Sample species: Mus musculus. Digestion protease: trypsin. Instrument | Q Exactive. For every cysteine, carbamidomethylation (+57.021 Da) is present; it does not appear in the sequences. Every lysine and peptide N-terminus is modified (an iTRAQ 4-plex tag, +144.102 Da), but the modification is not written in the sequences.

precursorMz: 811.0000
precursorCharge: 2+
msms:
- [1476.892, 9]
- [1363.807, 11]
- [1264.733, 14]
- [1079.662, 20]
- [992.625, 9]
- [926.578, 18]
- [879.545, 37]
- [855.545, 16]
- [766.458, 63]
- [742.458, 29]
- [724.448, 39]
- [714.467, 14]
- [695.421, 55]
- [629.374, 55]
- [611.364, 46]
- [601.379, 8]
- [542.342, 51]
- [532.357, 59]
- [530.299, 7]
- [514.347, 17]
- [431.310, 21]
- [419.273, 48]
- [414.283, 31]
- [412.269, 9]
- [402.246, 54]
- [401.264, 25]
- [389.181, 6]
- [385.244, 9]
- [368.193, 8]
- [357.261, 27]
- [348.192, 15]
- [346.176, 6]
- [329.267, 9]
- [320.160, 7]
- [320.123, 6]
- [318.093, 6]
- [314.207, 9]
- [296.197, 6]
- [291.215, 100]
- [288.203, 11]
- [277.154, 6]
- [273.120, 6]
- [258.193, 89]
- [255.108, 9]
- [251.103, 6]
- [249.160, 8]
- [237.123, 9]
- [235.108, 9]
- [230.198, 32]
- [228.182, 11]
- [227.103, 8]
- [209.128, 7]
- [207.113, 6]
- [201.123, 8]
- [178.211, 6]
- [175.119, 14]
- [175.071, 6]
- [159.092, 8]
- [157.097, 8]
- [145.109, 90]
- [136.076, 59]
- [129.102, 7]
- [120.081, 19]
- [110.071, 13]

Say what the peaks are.
int(VG-CO) (129.102) | immonium Y (136.076) | intact tag (145.109) | int(VG) (157.097) | int(SI) (201.123) | int(AY-CO) (207.113) | a1 (230.198) | int(AY) (235.108) | int(YL-CO) (249.160) | int(GQS-H2O) (255.108) | b1 (258.193) | int(GQS) (273.120) | int(YL) (277.154) | y1 (291.215) | int(SII-H2O) (296.197) | int(SII) (314.207) | a2 (329.267) | int(IAY) (348.192) | b2 (357.261) | int(SIIA) (385.244) | y2-H2O (401.264) | y2-NH3 (402.246) | b3 (414.283) | y2 (419.273) | y3-H2O (514.347) | y3 (532.357) | b4 (542.342) | a5 (601.379) | b5-H2O (611.364) | b5 (629.374) | y4 (695.421) | a6 (714.467) | b6-H2O (724.448) | b6 (742.458) | y5 (766.458) | b7 (855.545) | y6 (879.545) | b8 (926.578) | y7 (992.625) | y8 (1079.662) | y10 (1264.733) | y11 (1363.807)

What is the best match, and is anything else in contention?
LVGQSIIAYLQK - 99%

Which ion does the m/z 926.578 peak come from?
Assignment for m/z 926.578: b8, i.e. the first 8 residues (LVGQSIIA), charge 1+.

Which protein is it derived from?
Coatomer subunit alpha (Copa, Q8CIE6), residues 620 to 631.

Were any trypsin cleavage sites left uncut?
No.

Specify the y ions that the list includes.
y1, y2, y3, y4, y5, y6, y7, y8, y10 and y11.